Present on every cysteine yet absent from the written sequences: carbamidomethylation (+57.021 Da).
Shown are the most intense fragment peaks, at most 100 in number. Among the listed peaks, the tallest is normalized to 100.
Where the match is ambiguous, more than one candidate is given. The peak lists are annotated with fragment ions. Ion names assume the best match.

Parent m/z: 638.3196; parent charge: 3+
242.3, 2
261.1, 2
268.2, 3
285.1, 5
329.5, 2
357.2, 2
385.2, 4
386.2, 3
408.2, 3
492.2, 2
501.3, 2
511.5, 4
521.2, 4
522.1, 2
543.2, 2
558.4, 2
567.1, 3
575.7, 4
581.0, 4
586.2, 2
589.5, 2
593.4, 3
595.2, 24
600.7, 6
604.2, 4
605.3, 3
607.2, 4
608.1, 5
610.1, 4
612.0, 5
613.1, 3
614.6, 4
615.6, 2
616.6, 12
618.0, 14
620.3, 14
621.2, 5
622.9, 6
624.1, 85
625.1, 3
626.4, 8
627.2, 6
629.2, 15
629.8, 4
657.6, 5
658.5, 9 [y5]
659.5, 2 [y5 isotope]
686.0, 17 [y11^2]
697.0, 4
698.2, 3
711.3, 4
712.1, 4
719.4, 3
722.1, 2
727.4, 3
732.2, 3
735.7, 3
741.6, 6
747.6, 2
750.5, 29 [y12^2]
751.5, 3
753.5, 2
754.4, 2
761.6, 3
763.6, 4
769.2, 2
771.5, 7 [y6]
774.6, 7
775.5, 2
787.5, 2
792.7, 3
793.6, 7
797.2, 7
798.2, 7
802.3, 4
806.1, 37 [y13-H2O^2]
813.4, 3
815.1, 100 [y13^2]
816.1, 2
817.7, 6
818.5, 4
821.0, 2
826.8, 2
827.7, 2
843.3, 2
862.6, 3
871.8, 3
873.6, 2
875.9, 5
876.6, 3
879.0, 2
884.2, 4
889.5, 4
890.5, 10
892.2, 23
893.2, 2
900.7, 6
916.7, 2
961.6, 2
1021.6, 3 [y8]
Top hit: (carb)-LKEEGYESYLHLFNK [65%]; or LK(carb)EEGYESYLHLFNK [25%]
Source protein: Peptide methionine sulfoxide reductase MsrB (msrB, P54155) | Protein positions: 129-143 | Species: Bacillus subtilis | Precursor neutral mass: 1911.937 Da

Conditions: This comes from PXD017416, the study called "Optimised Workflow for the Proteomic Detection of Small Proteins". The sample analysed here came from Bacillus subtilis subsp. subtilis str. 168. Sample conditions: strain: 168 trp+; material: cells; extract: Lys-C digest; method: LTQ Orbitrap Elite, CID. The experiment used CID for fragmentation. MS2 resolution: low (0.5 m/z tolerance).